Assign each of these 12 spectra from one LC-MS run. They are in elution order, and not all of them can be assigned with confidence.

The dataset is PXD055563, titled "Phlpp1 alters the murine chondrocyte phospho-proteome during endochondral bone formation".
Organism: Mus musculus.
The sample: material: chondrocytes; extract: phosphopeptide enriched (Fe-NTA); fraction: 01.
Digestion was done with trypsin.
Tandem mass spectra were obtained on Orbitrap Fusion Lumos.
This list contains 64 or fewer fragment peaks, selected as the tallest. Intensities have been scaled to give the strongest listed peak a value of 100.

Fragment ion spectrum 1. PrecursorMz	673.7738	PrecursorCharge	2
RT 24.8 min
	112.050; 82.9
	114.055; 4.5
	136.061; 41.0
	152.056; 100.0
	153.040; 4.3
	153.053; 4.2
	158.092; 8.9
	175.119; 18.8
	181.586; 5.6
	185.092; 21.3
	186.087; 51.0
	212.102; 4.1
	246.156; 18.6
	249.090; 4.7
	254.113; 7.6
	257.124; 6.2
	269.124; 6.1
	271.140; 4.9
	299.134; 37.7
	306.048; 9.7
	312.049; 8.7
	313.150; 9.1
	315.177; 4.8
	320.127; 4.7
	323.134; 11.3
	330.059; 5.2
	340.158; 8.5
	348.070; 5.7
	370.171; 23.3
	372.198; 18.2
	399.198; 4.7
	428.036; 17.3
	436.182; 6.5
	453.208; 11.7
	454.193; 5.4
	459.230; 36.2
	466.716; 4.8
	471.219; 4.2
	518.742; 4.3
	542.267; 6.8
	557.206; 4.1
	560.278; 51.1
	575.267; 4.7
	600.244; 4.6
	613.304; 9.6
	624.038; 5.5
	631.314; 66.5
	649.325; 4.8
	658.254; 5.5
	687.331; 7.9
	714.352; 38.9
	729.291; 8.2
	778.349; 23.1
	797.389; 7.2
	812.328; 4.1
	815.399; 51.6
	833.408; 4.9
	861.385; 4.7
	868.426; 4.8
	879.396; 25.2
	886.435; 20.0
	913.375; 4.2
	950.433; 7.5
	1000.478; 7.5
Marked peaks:
- 175.119: y_1
- 246.156: y_2
- 557.206: y_5
- 658.254: y_6
- 729.291: y_7
- 114.055: b_1
- 185.092: b_2
- 299.134: b_3
- 370.171: b_4
- 471.219: b_5
- 158.092: y_1-NH3
- 315.177: y_3-H3PO4
- 372.198: y_4-H3PO4
- 459.230: y_5-H3PO4
- 560.278: y_6-H3PO4
- 631.314: y_7-H3PO4
- 778.349: y_8-H3PO4
- 812.328: y_8-CH4SO
- 879.396: y_9-H3PO4
- 913.375: y_9-CH4SO
- 950.433: y_10-H3PO4
- 453.208: b_5-H2O
- 454.193: b_5-NH3
- 600.244: b_6-H2O
- 271.140: a_3
- 186.087: internal-AN
- 249.090: internal-TM(+15.99)
- 257.124: internal-ANA
- 320.127: internal-ATM(+15.99)
ID: (+42.01)-AANATM(+15.99)ATSGS(+79.97)AR
Estimated confidence: fairly confident
Intensity explained: 48% | Protein's organism: Mus musculus | Order taken from the database: S9-S11

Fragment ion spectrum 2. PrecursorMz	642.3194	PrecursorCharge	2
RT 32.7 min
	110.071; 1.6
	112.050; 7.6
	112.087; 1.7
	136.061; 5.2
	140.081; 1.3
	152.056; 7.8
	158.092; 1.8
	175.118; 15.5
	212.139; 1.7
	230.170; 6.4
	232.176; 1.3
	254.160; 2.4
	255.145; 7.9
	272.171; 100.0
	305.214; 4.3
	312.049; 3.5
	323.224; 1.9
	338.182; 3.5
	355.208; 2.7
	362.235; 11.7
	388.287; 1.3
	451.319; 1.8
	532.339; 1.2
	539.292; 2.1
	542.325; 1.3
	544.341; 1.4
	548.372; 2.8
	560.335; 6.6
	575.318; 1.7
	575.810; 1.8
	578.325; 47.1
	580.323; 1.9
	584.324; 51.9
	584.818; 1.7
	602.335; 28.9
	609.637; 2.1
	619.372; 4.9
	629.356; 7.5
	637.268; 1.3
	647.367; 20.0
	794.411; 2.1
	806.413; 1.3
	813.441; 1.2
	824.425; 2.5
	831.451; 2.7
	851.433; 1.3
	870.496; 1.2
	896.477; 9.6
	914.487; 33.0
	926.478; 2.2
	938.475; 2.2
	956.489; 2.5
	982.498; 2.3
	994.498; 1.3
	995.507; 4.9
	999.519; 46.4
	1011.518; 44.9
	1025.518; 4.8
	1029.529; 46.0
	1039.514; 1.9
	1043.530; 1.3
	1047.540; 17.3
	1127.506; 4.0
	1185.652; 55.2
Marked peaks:
- 175.118: y_1
- 272.171: y_2
- 637.268: y_5
- 362.235: b_1
- 560.335: b_3
- 647.367: b_4
- 831.451: b_6
- 158.092: y_1-NH3
- 254.160: y_2-H2O
- 255.145: y_2-NH3
- 355.208: y_3-H3PO4
- 539.292: y_5-H3PO4
- 824.425: y_8-H3PO4
- 542.325: b_3-H2O
- 629.356: b_4-H2O
- 813.441: b_6-H2O
- 914.487: b_7-H3PO4
- 532.339: a_3
- 619.372: a_4
- 112.087: imm. R-NH3
- 305.214: whole tag
ID: (+304.21)-GPTSPST(+79.97)PR
Estimated confidence: confident
Intensity explained: 35% | Protein's organism: Mus musculus | Order taken from the database: P2-T3, P5-S6

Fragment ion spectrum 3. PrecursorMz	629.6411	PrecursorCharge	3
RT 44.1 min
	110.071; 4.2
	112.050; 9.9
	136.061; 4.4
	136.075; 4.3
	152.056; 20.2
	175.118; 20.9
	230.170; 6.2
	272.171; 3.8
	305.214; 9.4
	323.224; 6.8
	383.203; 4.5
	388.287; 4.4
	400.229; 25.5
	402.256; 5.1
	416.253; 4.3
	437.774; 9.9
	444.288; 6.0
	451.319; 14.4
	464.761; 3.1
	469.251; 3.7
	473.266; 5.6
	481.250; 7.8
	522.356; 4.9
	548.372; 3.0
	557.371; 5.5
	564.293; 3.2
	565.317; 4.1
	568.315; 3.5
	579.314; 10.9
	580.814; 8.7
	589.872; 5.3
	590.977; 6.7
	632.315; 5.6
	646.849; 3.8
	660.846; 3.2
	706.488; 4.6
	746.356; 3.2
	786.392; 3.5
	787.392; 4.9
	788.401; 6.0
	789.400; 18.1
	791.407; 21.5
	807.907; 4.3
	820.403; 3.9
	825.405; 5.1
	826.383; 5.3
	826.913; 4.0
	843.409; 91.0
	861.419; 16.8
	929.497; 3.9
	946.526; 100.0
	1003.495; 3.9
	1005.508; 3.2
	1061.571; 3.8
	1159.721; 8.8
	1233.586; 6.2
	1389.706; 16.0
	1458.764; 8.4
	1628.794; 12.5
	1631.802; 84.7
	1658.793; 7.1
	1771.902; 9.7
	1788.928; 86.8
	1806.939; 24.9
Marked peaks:
- 175.118: y_1
- 400.229: y_3
- 416.253: b_4²⁺
- 946.526: b_5
- 579.314: b_7²⁺
- 660.846: b_8²⁺
- 383.203: y_3-NH3
- 469.251: y_4-H3PO4
- 632.315: y_5-H3PO4
- 746.356: y_6-H3PO4
- 843.409: y_7-H3PO4
- 557.371: b_2-NH3
- 929.497: b_5-NH3
- 464.761: b_5-H2O²⁺
- 1389.706: b_9-H3PO4
- 807.907: b_11-H3PO4²⁺
- 136.075: imm. Y
- 305.214: whole tag
ID: (+304.21)-RLQEDPNYS(+79.97)PQR
Estimated confidence: confident
Intensity explained: 39% | Protein's organism: Mus musculus | Order taken from the database: R1-E4, P6-N7, P10-Q11

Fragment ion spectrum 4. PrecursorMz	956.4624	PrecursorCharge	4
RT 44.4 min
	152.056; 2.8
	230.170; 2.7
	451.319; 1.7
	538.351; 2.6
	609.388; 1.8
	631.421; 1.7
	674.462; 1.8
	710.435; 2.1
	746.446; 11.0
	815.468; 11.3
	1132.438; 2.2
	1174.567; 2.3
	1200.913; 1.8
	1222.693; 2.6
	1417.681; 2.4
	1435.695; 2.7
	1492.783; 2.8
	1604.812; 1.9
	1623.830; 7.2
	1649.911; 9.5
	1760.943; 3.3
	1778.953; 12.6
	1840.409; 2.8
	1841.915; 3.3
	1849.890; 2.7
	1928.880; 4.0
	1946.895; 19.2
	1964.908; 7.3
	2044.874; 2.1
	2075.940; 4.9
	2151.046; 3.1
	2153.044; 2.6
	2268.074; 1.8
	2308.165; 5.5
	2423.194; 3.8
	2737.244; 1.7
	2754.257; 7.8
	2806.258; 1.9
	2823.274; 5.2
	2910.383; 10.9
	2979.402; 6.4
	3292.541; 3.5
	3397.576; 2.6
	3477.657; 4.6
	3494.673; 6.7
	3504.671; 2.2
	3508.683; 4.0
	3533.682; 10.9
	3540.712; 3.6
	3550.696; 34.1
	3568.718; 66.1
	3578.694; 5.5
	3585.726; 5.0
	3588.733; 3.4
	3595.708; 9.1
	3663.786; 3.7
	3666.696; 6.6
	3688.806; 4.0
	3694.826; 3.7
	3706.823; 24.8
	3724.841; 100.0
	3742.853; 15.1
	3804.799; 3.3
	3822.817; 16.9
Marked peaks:
- 451.319: y_1
- 538.351: y_2
- 609.388: y_3
- 710.435: y_4
- 1222.693: y_9
- 1649.911: y_13
- 1778.953: y_14
- 2308.165: y_18
- 2423.194: y_19
- 2910.383: y_24
- 631.421: b_3
- 746.446: b_4
- 2044.874: b_15
- 1760.943: y_14-H2O
- 2979.402: y_25-H3PO4
- 815.468: b_5-H3PO4
- 1417.681: b_11-H3PO4
- 1946.895: b_15-H3PO4
- 2075.940: b_16-H3PO4
- 3822.817: parent
ID: (+304.21)-GLRDS(+79.97)PSSSEDREEDEPSSRPVTSQTASK(+304.21)
Estimated confidence: fairly confident
Intensity explained: 25% | Protein's organism: Mus musculus | Order taken from the database: G1-R3, P6-E10, R12-D15, P17-R20, P21-Q25

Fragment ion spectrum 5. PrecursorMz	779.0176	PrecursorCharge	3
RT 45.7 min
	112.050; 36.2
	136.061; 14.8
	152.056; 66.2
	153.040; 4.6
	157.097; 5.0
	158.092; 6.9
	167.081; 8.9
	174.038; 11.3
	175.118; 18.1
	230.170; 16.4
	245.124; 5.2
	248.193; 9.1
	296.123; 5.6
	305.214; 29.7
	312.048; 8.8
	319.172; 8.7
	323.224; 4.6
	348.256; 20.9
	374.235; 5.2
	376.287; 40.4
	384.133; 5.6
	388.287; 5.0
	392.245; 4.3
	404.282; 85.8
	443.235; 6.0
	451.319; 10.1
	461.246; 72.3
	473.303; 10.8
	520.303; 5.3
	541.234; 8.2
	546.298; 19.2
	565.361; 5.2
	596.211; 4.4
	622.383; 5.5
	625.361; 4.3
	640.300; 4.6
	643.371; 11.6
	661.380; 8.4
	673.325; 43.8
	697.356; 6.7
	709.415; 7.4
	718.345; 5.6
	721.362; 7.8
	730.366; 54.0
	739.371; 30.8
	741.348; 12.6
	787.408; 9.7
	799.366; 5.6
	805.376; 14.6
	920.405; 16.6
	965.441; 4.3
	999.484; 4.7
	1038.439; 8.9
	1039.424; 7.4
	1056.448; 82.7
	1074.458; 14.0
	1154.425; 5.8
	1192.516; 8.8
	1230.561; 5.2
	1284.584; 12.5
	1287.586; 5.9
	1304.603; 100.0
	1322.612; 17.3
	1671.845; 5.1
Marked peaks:
- 175.118: y_1
- 319.172: y_3
- 546.298: y_6
- 718.345: y_8
- 805.376: y_9
- 920.405: y_10
- 1192.516: y_13
- 392.245: b_1
- 1287.586: b_10
- 158.092: y_1-NH3
- 245.124: y_2-NH3
- 473.303: b_2-H2O
- 640.300: b_3-H2O
- 661.380: b_4-H3PO4
- 741.348: b_4-H2O
- 305.214: whole tag
ID: (+304.21)-SVS(+79.97)TPSEAGSQDSGDGAVGSR
Estimated confidence: doubtful
Competing matches: (+304.21)-SVST(+79.97)PSEAGSQDSGDGAVGSR, doubtful; (+304.21)-S(+79.97)VSTPSEAGSQDSGDGAVGSR, doubtful
Too few site-determining ions to place the modification firmly.
Protein's organism: Mus musculus

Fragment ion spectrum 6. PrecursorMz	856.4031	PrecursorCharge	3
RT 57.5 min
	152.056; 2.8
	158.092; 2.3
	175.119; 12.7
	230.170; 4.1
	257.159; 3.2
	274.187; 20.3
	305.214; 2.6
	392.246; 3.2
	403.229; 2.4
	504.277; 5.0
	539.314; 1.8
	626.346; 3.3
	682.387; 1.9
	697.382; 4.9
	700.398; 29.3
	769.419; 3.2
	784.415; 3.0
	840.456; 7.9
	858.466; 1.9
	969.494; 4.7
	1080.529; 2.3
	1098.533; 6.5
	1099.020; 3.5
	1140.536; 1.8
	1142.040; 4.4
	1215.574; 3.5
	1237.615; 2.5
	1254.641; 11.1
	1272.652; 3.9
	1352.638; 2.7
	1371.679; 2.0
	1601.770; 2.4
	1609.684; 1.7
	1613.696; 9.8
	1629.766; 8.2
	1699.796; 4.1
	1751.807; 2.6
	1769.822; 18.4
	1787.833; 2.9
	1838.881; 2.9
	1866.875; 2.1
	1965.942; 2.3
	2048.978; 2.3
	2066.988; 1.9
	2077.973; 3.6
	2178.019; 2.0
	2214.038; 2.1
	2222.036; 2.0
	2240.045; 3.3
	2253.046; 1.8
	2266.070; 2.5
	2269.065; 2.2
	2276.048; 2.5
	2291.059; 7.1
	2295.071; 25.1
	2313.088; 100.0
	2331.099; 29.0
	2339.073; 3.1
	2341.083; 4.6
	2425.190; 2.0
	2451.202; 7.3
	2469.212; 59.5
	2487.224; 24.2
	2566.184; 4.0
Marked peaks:
- 175.119: y_1
- 274.187: y_2
- 403.229: y_3
- 504.277: y_4
- 700.398: y_6
- 392.246: b_1
- 539.314: b_2
- 626.346: b_3
- 697.382: b_4
- 784.415: b_5
- 1215.574: b_9
- 1371.679: b_10
- 1629.766: b_12
- 158.092: y_1-NH3
- 257.159: y_2-NH3
- 682.387: y_6-H2O
- 769.419: y_7-H3PO4
- 840.456: y_8-H3PO4
- 969.494: y_9-H3PO4
- 1098.533: y_10-H3PO4
- 1254.641: y_11-H3PO4
- 2077.973: y_19-H3PO4
- 1769.822: b_14-H3PO4
- 1866.875: b_15-H3PO4
- 1965.942: b_16-H3PO4
- 2066.988: b_17-H3PO4
- 1601.770: a_12
- 305.214: whole tag
ID: (+304.21)-SFSASQSTDREEAS(+79.97)PVTEVR
Estimated confidence: confident
Intensity explained: 34% | Protein's organism: Mus musculus | Order taken from the database: Q6-D9, A13-S14, P15-V16

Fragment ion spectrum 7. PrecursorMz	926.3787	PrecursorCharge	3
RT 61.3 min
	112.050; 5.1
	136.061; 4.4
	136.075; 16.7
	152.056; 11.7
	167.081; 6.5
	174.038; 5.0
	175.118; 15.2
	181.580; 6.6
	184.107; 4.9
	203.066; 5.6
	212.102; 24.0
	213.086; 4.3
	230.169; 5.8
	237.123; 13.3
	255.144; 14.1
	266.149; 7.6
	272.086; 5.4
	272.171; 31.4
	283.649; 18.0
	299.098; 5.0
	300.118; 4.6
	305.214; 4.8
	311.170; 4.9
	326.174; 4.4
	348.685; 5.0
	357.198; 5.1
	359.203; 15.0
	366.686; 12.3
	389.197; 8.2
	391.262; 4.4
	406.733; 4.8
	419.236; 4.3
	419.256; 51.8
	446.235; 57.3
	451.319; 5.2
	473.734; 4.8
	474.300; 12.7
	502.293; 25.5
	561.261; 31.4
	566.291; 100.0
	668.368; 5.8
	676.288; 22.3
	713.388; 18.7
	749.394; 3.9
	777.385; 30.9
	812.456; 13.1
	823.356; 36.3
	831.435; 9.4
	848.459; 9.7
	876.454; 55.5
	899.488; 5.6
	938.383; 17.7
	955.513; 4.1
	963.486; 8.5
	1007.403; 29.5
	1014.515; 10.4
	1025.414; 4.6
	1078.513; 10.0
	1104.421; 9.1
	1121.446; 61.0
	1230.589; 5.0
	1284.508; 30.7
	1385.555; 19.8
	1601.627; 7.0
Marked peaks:
- 175.118: y_1
- 272.171: y_2
- 359.203: y_3
- 446.235: y_4
- 561.261: y_5
- 676.288: y_6
- 823.356: y_7
- 938.383: y_8
- 419.256: b_1
- 566.291: b_2
- 777.385: b_4
- 876.454: b_5
- 963.486: b_6
- 1078.513: b_7
- 255.144: y_2-NH3
- 1007.403: y_9-H3PO4
- 1121.446: y_10-H3PO4
- 1284.508: y_11-H3PO4
- 1385.555: y_12-H3PO4
- 1601.627: y_14-H3PO4
- 502.293: b_2-CH4SO
- 713.388: b_4-CH4SO
- 812.456: b_5-CH4SO
- 899.488: b_6-CH4SO
- 1014.515: b_7-CH4SO
- 1230.589: b_9-CH4SO
- 391.262: a_1
- 749.394: a_4
- 848.459: a_5
- 184.107: internal-PN-CO
- 203.066: internal-SD
- 212.102: internal-PN
- 311.170: internal-PNV
- 136.075: imm. Y
- 305.214: whole tag
ID: (+304.21)-NM(+15.99)PNVSDSETYNS(+79.97)DFDDSSPR
Estimated confidence: confident
Intensity explained: 80% | Protein's organism: Mus musculus | Order taken from the database: P3-N4, S8-S13

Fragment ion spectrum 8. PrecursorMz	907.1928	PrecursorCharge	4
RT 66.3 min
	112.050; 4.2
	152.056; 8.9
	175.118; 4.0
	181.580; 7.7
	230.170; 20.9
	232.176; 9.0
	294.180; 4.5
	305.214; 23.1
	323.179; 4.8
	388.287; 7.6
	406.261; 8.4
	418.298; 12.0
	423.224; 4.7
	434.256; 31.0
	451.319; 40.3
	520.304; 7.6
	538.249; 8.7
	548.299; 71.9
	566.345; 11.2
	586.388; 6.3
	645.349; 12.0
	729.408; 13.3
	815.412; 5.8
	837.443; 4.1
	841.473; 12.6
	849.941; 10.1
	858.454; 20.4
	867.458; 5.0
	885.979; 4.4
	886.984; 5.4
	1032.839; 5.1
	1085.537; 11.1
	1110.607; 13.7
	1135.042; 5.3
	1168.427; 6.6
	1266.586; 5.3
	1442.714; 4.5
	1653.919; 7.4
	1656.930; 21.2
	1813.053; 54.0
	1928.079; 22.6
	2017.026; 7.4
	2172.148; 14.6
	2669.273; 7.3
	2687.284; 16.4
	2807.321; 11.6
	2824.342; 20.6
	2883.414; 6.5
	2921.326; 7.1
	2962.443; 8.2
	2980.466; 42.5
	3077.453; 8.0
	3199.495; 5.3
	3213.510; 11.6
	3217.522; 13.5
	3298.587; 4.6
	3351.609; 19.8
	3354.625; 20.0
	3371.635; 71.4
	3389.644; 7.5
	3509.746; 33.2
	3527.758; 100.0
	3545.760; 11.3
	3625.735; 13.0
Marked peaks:
- 451.319: y_1
- 566.345: y_2
- 729.408: y_3
- 1110.607: y_7
- 1813.053: y_10
- 1928.079: y_11
- 2172.148: y_13
- 434.256: b_1
- 548.299: b_2
- 645.349: b_3
- 841.473: b_5
- 1085.537: b_7
- 2687.284: y_18-H3PO4
- 2883.414: y_20-H3PO4
- 2980.466: y_21-H3PO4
- 2962.443: b_21-H3PO4
- 3077.453: b_22-H3PO4
- 406.261: a_1
- 520.304: a_2
- 3625.735: parent
- 294.180: internal-PPV
- 423.224: internal-PPVE
- 538.249: internal-PPVED
- 305.214: whole tag
ID: (+304.21)-ENPPVEDSS(+79.97)DEDDK(+304.21)RNPGNLYDK(+304.21)
Estimated confidence: tentative
Competing matches: (+304.21)-ENPPVEDS(+79.97)SDEDDK(+304.21)RNPGNLYDK(+304.21), tentative
Too few site-determining ions to place the modification firmly.
Protein's organism: Mus musculus

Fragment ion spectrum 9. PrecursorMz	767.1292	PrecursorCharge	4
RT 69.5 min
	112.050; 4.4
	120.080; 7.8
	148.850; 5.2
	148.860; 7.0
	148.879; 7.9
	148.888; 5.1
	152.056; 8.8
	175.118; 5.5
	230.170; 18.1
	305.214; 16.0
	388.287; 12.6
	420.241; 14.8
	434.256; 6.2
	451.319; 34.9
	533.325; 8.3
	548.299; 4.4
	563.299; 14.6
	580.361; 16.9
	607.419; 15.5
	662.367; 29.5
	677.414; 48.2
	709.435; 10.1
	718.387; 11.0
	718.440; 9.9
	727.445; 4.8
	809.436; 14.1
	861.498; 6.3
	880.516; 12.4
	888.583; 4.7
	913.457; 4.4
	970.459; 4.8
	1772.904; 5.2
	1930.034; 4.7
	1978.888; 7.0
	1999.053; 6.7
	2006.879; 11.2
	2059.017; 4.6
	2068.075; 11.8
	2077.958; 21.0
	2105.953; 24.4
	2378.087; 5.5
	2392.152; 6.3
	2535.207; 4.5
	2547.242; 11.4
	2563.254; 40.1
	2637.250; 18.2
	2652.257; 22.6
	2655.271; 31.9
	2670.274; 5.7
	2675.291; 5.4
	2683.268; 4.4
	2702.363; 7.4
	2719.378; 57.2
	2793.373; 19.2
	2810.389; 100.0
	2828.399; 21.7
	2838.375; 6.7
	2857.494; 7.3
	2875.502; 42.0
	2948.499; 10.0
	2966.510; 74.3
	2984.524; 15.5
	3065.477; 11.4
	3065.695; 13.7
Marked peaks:
- 451.319: y_1
- 607.419: y_2
- 880.516: y_5
- 1930.034: y_11
- 420.241: b_1
- 533.325: b_2
- 662.367: b_3
- 809.436: b_4
- 1999.053: y_12-H3PO4
- 3065.477: parent
- 120.080: imm. F
- 305.214: whole tag
ID: (+304.21)-DLEFC(+57.02)S(+79.97)TEEEK(+304.21)ETGDRK(+304.21)
Estimated confidence: leaning
Competing matches: (+304.21)-DLEFC(+57.02)ST(+79.97)EEEK(+304.21)ETGDRK(+304.21), doubtful
Too few site-determining ions to place the modification firmly.
Protein's organism: Mus musculus

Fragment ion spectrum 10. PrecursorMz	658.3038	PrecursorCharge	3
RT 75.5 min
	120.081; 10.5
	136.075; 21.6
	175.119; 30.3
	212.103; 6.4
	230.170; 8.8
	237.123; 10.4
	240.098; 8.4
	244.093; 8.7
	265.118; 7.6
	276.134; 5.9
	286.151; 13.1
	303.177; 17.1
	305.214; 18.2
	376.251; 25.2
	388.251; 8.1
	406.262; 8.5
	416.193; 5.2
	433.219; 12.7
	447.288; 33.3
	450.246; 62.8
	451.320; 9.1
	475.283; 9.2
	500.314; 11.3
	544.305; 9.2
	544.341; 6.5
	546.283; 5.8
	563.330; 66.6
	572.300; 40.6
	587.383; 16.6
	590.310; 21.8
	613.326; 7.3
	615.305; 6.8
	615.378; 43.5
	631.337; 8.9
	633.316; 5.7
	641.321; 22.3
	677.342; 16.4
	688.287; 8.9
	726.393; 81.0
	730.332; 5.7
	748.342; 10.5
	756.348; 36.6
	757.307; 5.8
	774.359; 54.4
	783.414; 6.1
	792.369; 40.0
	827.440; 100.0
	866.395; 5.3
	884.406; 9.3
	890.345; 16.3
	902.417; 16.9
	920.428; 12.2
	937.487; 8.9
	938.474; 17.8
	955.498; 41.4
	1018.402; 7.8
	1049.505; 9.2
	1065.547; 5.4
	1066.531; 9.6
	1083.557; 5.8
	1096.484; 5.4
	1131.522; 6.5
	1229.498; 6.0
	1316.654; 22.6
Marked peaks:
- 175.119: y_1
- 303.177: y_2
- 450.246: y_3
- 563.330: y_4
- 726.393: y_5
- 827.440: y_6
- 955.498: y_7
- 1083.557: y_8
- 406.262: b_1
- 688.287: b_3
- 890.345: b_5
- 1018.402: b_6
- 286.151: y_2-NH3
- 433.219: y_3-NH3
- 937.487: y_7-H2O
- 938.474: y_7-NH3
- 1065.547: y_8-H2O
- 1066.531: y_8-NH3
- 475.283: b_2-H3PO4
- 590.310: b_3-H3PO4
- 677.342: b_4-H3PO4
- 757.307: b_4-H2O
- 792.369: b_5-H3PO4
- 920.428: b_6-H3PO4
- 1229.498: b_8-H2O
- 237.123: internal-TY-CO
- 244.093: internal-DQ
- 265.118: internal-TY
- 276.134: internal-FQ
- 120.081: imm. F
- 136.075: imm. Y
- 305.214: whole tag
ID: (+304.21)-TS(+79.97)DSDQQTYLFQR
Estimated confidence: fairly confident
Competing matches: (+304.21)-T(+79.97)SDSDQQTYLFQR, doubtful
Too few site-determining ions to place the modification firmly.
Intensity explained: 60% | Protein's organism: Mus musculus | Order taken from the database: S2-D3, S4-D5

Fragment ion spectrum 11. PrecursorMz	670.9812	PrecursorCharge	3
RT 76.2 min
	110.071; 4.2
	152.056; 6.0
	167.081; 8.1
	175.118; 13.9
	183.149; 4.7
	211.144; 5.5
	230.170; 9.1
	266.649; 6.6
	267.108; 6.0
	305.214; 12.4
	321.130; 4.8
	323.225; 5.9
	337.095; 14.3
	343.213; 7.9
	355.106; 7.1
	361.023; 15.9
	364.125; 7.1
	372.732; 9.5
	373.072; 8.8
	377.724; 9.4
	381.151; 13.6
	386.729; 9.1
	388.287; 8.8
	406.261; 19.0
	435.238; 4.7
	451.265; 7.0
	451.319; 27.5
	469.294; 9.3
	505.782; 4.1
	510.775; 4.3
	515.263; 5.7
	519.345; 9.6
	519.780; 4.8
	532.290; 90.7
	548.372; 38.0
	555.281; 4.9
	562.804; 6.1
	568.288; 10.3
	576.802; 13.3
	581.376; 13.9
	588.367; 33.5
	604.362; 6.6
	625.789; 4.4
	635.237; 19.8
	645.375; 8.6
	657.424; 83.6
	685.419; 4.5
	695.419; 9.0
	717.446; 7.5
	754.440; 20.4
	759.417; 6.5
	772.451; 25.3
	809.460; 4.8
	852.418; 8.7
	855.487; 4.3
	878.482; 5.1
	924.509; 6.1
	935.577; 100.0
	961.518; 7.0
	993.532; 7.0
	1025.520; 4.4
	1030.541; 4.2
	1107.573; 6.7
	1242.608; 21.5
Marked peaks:
- 175.118: y_1
- 435.238: y_3
- 532.290: y_4
- 266.649: y_4²⁺
- 645.375: y_5
- 759.417: y_6
- 406.261: b_1
- 519.345: b_2
- 515.263: y_4-NH3
- 581.376: y_5-CH4SO
- 695.419: y_6-CH4SO
- 809.460: y_7-CH4SO
- 588.367: b_3-H3PO4
- 685.419: b_4-H3PO4
- 772.451: b_5-H3PO4
- 852.418: b_5-H2O
- 305.214: whole tag
ID: (+304.21)-TIS(+79.97)PSTS(+79.97)NNIPLM(+15.99)R
Estimated confidence: leaning
Competing matches: (+304.21)-TIS(+79.97)PST(+79.97)SNNIPLM(+15.99)R, doubtful
Too few site-determining ions to place the modification firmly.

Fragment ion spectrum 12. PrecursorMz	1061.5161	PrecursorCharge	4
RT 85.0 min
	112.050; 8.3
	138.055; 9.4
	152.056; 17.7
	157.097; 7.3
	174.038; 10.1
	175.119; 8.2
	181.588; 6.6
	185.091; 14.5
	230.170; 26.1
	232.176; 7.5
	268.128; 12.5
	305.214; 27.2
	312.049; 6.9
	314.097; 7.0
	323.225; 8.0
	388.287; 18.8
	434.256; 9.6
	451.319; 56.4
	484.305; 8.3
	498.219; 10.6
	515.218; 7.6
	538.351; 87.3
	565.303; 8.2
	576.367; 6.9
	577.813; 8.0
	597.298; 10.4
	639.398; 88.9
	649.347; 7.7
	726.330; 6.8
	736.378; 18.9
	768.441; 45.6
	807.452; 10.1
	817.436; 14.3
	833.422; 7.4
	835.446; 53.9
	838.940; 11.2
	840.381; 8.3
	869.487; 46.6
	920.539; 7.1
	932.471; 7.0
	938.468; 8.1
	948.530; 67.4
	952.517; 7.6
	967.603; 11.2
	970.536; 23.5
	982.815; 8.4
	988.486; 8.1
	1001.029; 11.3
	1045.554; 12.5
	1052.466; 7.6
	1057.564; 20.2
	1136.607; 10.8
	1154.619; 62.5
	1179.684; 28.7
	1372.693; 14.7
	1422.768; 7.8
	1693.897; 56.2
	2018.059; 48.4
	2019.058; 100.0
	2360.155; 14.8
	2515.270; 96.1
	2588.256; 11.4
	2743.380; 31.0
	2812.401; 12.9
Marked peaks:
- 451.319: y_1
- 538.351: y_2
- 639.398: y_3
- 768.441: y_4
- 869.487: y_5
- 970.536: y_6
- 1057.564: y_7
- 1154.619: y_8
- 577.813: y_8²⁺
- 967.603: b_3
- 484.305: b_3²⁺
- 1179.684: b_5
- 1422.768: b_7
- 1693.897: b_9
- 565.303: b_9³⁺
- 952.517: b_11²⁺
- 2019.058: b_12
- 1045.554: b_13²⁺
- 1136.607: y_8-H2O
- 838.940: b_9-NH3²⁺
- 1001.029: b_12-H2O²⁺
- 1372.693: b_19-H3PO4²⁺
- 157.097: internal-PS-CO
- 185.091: internal-PS
- 515.218: internal-DQDR
- 305.214: whole tag
ID: (+304.21)-TEK(+304.21)PDQDRDPIDALS(+79.97)EDLDSC(+57.02)PSTTETSK(+304.21)
Estimated confidence: fairly confident
Competing matches: (+304.21)-TEK(+304.21)PDQDRDPIDALSEDLDS(+79.97)C(+57.02)PSTTETSK(+304.21), doubtful
Too few site-determining ions to place the modification firmly.
Intensity explained: 55% | Protein's organism: Mus musculus | Order taken from the database: T1-K3, P4-D5, Q6-D7, R8-D9, P10-I11, L14-C21